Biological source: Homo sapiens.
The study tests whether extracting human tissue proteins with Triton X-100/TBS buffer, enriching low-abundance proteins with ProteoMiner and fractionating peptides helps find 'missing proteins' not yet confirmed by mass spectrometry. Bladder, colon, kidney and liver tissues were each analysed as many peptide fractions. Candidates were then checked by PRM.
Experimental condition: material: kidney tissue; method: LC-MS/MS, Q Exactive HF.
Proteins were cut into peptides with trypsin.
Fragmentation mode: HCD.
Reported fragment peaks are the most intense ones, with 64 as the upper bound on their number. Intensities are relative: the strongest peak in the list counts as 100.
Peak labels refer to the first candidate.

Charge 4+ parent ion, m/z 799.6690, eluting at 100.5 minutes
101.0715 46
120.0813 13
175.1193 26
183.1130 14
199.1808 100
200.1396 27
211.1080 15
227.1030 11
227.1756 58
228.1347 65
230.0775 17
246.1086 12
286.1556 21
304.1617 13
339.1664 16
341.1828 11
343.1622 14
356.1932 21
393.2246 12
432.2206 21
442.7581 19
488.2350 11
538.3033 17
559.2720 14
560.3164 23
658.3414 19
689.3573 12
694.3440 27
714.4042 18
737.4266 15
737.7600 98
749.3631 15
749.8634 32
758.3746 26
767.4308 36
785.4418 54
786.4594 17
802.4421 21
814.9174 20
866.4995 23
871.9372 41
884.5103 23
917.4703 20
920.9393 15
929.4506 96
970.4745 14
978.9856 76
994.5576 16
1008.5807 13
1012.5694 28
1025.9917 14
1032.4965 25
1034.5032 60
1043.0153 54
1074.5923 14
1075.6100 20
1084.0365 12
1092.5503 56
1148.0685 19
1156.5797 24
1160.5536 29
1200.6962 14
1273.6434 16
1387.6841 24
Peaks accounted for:
175.1193 y1 +R
304.1617 y2 +E
432.2206 y3 +Q
560.3164 y4 +K
689.3573 y5 +E
802.4421 y6 +L
917.4703 y7 +D
1032.4965 y8 +D
1160.5536 y9 +Q
1273.6434 y10 +L
1387.6841 y11 +N
694.3440 y11²⁺
758.3746 y12²⁺ +Q
814.9174 y13²⁺ +L
871.9372 y14²⁺ +N
929.4506 y15²⁺ +D
978.9856 y16²⁺ +V
1043.0153 y17²⁺ +Q
1092.5503 y18²⁺ +V
1156.5797 y19²⁺ +Q
227.1756 b2 +LL
714.4042 b7
785.4418 b8 +A
884.5103 b9 +V
1012.5694 b10 +Q
749.3631 y12-H2O²⁺
749.8634 y12-NH3²⁺
920.9393 y15-NH3²⁺
970.4745 y16-NH3²⁺
1034.5032 y17-NH3²⁺
1084.0365 y18-NH3²⁺
1148.0685 y19-NH3²⁺
767.4308 b8-H2O
866.4995 b9-H2O
994.5576 b10-H2O
199.1808 a2
200.1396 int(VQ-CO)
228.1347 int(VQ)
230.0775 int(DN)
246.1086 int(TGS)
343.1622 int(QVD)
356.1932 int(QVQ)
101.0715 Imm-Q
Potential peptides:
* LLTGSLEAVQVQVDNLQNLQDDLEKQER [firm, 99%]
Molecular formula: C135H227N39O50 | Error: +1.6 ppm | Matched intensity: 78% | From protein: Nesprin-1 (SYNE1, Q8NF91) | Taxon: Homo sapiens | Stretches of unproven order: T3-E7